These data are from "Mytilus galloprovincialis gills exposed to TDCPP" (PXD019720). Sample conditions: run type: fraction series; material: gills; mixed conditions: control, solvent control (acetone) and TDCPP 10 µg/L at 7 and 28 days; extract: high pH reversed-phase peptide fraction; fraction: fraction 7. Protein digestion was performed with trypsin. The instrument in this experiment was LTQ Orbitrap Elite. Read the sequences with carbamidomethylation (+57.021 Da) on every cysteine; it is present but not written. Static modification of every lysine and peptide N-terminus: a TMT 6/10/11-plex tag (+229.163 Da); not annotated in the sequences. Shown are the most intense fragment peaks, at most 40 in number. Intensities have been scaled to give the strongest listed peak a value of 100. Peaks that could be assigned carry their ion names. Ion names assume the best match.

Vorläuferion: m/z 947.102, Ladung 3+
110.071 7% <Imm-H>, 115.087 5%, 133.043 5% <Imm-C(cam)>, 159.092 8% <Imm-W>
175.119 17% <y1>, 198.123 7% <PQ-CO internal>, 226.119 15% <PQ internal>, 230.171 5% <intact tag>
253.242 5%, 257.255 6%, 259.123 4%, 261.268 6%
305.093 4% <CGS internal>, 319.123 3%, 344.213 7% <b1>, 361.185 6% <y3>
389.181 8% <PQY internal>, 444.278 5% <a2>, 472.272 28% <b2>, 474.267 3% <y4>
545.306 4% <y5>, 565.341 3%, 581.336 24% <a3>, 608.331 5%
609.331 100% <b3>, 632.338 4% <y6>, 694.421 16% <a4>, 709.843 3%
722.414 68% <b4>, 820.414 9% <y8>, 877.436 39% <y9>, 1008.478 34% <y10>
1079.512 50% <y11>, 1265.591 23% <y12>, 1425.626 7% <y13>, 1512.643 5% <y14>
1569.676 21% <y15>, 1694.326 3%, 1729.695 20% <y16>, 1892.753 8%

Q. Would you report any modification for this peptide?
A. None to report.

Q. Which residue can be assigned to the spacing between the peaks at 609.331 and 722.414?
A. The gap equals 113.083 and corresponds to leucine or isoleucine (L/I), which has a residue mass of 113.084.

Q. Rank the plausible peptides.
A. NQHIPQYCGSCWAMGSTSALADR, 0.99

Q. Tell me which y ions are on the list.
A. y1, y3, y4, y5, y6, y8, y9, y10, y11, y12, y13, y14, y15 and y16.

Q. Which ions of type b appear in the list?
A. b1, b2, b3 and b4.

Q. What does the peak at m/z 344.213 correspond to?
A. For m/z 344.213, the assignment is b1: the first residue (N), charge 1+.

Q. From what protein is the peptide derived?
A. cathepsin X (MGAL_10B003539, A0A8B6BG46), residues 78 to 100 (shared; other genes: 1).